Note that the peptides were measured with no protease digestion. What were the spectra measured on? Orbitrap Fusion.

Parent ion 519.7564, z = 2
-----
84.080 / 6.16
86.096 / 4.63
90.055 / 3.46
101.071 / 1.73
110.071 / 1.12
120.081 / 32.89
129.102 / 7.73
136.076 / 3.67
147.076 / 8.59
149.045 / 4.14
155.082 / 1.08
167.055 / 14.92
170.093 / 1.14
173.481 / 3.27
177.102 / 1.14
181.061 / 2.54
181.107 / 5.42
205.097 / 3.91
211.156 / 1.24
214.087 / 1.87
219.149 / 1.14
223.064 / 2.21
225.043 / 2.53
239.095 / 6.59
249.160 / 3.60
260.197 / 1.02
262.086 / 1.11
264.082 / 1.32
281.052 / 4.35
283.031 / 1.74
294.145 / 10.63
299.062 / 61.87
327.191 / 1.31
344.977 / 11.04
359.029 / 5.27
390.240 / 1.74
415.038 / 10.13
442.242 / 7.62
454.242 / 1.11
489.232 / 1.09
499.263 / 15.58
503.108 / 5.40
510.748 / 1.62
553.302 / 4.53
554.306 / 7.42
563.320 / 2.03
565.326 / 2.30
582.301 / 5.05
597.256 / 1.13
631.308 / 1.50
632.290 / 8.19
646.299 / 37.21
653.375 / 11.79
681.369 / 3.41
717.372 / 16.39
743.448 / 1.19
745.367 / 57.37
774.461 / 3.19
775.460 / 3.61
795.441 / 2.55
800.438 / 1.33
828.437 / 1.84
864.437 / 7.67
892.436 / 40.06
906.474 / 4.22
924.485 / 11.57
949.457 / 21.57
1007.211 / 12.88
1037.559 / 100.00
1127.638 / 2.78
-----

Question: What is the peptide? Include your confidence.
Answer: RVADGM[Oxidation]VFGA
Estimated confidence: confident

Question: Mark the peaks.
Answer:
90.055,y1
120.081,Imm-F
147.076,y2
294.145,y3
442.242,b4
499.263,b5
510.748,parent-18^2
582.301,b6-64
646.299,b6
681.369,b7-64
717.372,a7
745.367,b7
828.437,b8-64
864.437,a8
892.436,b8
949.457,b9

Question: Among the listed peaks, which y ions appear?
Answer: y1, y2 and y3.